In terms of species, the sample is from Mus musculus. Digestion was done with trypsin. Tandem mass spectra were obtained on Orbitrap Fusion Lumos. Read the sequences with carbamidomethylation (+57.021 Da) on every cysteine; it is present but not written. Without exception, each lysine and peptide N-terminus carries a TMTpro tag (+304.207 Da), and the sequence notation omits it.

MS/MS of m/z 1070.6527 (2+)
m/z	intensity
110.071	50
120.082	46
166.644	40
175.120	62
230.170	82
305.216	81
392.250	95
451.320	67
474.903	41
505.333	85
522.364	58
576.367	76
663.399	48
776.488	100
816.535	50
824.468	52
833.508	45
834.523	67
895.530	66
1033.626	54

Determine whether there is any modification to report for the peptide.
The answer is no.

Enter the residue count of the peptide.
17 residues.

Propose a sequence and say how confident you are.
{"SLASLGLSLVASGGTAK": "99%"}

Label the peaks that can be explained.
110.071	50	unknown
120.082	46	unknown
166.644	40	unknown
175.120	62	unknown
230.170	82	unknown
305.216	81	intact tag
392.250	95	b1
451.320	67	y1
474.903	41	unknown
505.333	85	b2
522.364	58	y2
576.367	76	b3
663.399	48	b4
776.488	100	b5
816.535	50	unknown
824.468	52	y6
833.508	45	b6
834.523	67	unknown
895.530	66	y7
1033.626	54	b8